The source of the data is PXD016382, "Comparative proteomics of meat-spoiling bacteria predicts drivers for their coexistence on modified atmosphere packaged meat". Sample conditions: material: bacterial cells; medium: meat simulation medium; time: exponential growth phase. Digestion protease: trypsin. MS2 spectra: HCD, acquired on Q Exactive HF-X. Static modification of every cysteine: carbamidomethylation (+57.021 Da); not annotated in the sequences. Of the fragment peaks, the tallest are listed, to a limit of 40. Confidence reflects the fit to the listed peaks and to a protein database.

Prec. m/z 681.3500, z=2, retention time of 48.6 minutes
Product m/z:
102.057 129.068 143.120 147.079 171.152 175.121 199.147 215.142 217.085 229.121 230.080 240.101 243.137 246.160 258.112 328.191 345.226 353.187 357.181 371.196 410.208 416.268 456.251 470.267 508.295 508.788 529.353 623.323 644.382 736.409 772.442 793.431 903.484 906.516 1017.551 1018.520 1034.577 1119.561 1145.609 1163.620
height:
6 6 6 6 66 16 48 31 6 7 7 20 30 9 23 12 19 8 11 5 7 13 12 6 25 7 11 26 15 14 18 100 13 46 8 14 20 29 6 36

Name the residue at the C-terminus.
The residue is arginine (R).

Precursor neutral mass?
The m/z less the proton mass (1.00728), all multiplied by 2, is 1360.685 Da.

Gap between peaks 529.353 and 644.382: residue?
The gap is 115.029, which matches aspartate (D), residue mass 115.027.

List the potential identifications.
LETDMQDIAGLR
P(correct): 99%
Alternative assignments: none

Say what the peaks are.
215.142 a2; 243.137 b2; 1119.561 y10; 345.226 y3; 772.442 y7; 175.121 y1; 644.382 y6; 1018.520 y9; 903.484 y8; 416.268 y4; 357.181 internal QDI; 529.353 y5; 102.057 E immonium
Probably co-isolated: VVEQLGLDYVAR (2+), giving 199.147 b2; 246.160 y2; 328.191 b3; 456.251 b4; 508.295 y4; 623.323 y5; 736.409 y6; 793.431 y7; 906.516 y8; 1034.577 y9; 1163.620 y10